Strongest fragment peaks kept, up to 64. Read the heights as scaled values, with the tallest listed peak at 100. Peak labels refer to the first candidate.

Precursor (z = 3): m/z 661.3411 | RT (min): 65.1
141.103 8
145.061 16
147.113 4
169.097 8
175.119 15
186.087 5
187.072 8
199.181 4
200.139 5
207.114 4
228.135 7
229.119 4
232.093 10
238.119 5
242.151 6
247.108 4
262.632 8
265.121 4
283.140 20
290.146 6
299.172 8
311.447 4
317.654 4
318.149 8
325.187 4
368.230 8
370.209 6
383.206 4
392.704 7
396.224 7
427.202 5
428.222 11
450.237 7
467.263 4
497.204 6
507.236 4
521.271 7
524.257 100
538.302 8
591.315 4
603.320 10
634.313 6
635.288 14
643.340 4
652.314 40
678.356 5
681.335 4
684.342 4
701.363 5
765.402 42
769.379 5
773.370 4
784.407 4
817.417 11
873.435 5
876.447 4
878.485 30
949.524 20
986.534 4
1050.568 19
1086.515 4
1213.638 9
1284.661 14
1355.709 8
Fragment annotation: int(PA-CO) = 141.103; b2 = 145.061; int(PA) = 169.097; y1 = 175.119; int(AN) = 186.087; int(NL-CO) = 200.139; int(NL) = 228.135; b3 = 232.093; int(LQ) = 242.151; y4 2+ = 262.632; int(PAN) = 283.140; y2 = 290.146; int(ANL) = 299.172; y5-H2O 2+ = 317.654; y5-NH3 2+ = 318.149; int(ANLA) = 370.209; y6 2+ = 383.206; int(PANL) = 396.224; y3 = 427.202; int(PANLA) = 467.263; b6-NH3 = 497.204; y4-NH3 = 507.236; y4 = 524.257; int(PANLAA) = 538.302; y5-H2O = 634.313; y5-NH3 = 635.288; y5 = 652.314; y12 2+ = 678.356; y6 = 765.402; b9 = 769.379; y7 = 878.485; y8 = 949.524; y9 = 1050.568; b12-H2O = 1086.515; y10 = 1213.638; y11 = 1284.661; y12 = 1355.709
Candidate: SGSPANLAAYTALLQPHDR, probability 99%
Modified residues: none; Calculated mass: 1981.0017 Da; Organism: Bos taurus; Neutral mass: 1981.001 Da; Specificity: one end was not made by the enzyme

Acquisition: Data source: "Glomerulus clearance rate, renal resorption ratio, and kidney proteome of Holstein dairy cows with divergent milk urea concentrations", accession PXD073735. The sample was prepared from Bos taurus. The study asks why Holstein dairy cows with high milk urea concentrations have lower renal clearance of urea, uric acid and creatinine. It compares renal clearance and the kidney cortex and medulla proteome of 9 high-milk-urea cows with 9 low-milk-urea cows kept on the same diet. Sample conditions: strain: German Holstein; material: kidney cortex and medulla; medium: total mixed ration, 15% crude protein. The proteins had been digested by trypsin. The mass spectrometer used for acquisition was Q Exactive HF.